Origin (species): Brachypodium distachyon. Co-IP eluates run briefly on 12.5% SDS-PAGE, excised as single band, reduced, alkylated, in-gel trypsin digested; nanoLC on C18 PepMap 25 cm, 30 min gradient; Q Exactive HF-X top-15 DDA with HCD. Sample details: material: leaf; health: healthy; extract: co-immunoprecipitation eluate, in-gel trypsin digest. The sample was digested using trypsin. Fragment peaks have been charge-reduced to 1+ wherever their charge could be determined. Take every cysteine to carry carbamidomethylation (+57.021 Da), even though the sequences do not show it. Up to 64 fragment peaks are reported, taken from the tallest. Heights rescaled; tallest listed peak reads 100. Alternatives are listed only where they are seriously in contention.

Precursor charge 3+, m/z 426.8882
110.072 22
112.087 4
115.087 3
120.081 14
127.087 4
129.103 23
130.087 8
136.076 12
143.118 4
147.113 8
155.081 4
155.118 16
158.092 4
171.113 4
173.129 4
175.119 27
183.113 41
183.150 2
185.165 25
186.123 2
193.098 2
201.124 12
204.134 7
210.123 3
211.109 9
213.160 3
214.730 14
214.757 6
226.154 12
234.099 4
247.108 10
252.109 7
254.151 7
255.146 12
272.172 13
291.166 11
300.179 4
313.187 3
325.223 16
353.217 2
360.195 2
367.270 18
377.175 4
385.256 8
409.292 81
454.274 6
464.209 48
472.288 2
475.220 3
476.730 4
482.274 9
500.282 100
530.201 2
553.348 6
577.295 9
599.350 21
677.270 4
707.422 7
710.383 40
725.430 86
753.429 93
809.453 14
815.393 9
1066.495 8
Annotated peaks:
y1: 147.113
y2: 204.134
y3: 291.166
y7: 815.393
y8++: 476.730
y10: 1066.495
b2: 213.160
y1-H2O: 129.103
y1-NH3: 130.087
y2-H2O: 186.123
a2: 185.165
imm H: 110.072
imm F: 120.081
imm Y: 136.076
Putative IDs:
* LVGGHYDFVSGK	0.90
Modifications: none
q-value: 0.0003
Measured neutral mass: 1277.643 Da
Order not fixed by the main ion series: L1-V2, Y6-V9